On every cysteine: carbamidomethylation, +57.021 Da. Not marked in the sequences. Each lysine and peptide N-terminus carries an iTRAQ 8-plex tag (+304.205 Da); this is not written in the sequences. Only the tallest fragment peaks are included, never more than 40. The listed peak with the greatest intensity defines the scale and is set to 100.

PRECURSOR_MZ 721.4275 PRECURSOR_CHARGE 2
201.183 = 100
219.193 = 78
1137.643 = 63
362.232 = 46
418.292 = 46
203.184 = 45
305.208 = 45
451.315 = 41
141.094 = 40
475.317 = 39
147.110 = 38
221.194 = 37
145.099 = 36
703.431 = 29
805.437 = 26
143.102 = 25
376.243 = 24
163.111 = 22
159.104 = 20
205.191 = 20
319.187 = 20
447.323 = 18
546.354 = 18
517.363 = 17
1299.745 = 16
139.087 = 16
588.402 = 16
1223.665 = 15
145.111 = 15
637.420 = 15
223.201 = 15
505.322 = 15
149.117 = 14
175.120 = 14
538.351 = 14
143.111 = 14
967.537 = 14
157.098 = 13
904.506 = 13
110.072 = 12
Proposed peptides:
1. GIAGSDVSK [very high, 99%]
PTMs: only the fixed ones
Formula: C48[13C]14H108N16[15N]2O20
Calculated monoisotopic mass: 1440.8398 Da
Precursor error: +0.5 ppm
Explained intensity: 22%
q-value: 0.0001
Measured neutral mass: 1440.840 Da
Termini: one end was not made by the enzyme
Ions assigned:
| m/z | ion |
|---|---|
| 362.23 | b1 |
| 447.32 | a2 |
| 451.32 | y1 |
| 475.32 | b2 |
| 538.35 | y2 |
| 546.35 | b3 |
| 637.42 | y3 |
| 805.44 | b6 |
| 904.51 | b7 |
| 967.54 | y7 |

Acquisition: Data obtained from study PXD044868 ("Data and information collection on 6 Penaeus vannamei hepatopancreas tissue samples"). In terms of species, the sample is from Penaeus vannamei. Conditions of this sample: material: hepatopancreas; treatment: white spot syndrome virus infection; time: 12 h post infection. The proteins were cleaved with trypsin. The spectra were recorded on Q Exactive HF.